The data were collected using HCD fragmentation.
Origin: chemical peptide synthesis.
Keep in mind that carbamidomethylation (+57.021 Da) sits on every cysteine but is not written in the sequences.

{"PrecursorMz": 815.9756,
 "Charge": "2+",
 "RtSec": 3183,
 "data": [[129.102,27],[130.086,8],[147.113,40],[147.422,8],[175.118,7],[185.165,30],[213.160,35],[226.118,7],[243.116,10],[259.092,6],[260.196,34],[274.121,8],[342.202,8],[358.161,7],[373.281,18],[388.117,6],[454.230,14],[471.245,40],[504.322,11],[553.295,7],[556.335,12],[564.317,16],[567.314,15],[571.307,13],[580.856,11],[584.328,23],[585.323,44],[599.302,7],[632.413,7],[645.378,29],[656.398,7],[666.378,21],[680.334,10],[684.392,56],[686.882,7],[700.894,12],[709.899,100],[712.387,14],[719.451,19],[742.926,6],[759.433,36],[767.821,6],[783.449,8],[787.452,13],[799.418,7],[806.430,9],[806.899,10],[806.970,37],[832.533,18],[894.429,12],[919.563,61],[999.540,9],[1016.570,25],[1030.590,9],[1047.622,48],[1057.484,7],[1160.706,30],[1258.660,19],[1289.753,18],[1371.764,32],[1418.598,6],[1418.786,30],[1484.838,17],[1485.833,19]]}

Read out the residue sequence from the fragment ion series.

Neutral mass 1629.937 Da (precursor m/z 815.9756, 2+).

Series: y; read from: C-terminus; start: water plus a proton (19.018):
y1 147.113: +128.095 = K
y2 260.196: +113.083 = L/I
y3 373.281: +113.085 = L/I
y4 504.322: +131.041 = M
y5 632.413: +128.091 = K
y6 719.451: +87.038 = S
y7 832.533: +113.082 = L/I
y8 919.563: +87.030 = S
y9 1047.622: +128.059 = Q
y10 1160.706: +113.084 = L/I
y11 1289.753: +129.047 = E
y12 1418.786: +129.033 = E
Subtracting the last y ion from MH+: 212.16 = possibly L/I + V (order not shown)

Reading from the N-terminal end, the b series starts at a proton (1.007):
b2 213.160: +212.153 = possibly L/I + V (order not shown)
b3 342.202: +129.042 = E
b4 471.245: +129.043 = E
b5 584.328: +113.083 = L/I
b6 712.387: +128.059 = Q
b7 799.418: +87.031 = S
b9 999.540: +200.122 = possibly L/I + S, or T + V (order not shown)
b11 1258.660: +259.120 = possibly K + M (order not shown)
b13 1484.838: +226.178 = maybe L/I + L/I
Between the last b ion and the whole peptide (MH+ - H2O): 128.10 = K

From these steps alone: (212.153 Da)EELQSLSKMLLK. Mass does not tell L from I, so L stands for either.

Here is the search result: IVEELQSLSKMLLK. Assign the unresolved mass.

The gap of 212.153 is IV, calculated 212.152.
The whole peptide comes to 1629.938 Da, against 1629.937 measured.

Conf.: high, 99%
Peak annotations: y12(2+) (709.899), y8 (919.563), a6 (684.392), y9 (1047.622), b4 (471.245), y1 (147.113), prec-18(2+) (806.970), y13(2+) (759.433), b2 (213.160), y2 (260.196), b12 (1371.764), y10 (1160.706), y12 (1418.786), a2 (185.165), y11(2+) (645.378), y1-18 (129.102), b5 (584.328), y6 (719.451), b13 iso1 (1485.833), b11 (1258.660), y11 (1289.753), y3 (373.281), y7 (832.533), b13 (1484.838), b10(2+) (564.317), b6 (712.387), a5 (556.335), y12-18(2+) (700.894), y10(2+) (580.856), y4 (504.322), y9-17 (1030.590), b9 (999.540), b3 (342.202), y1-17 (130.086), int VEE (358.161), b7 (799.418), y5 (632.413), b13(2+) (742.926), int EE (259.092)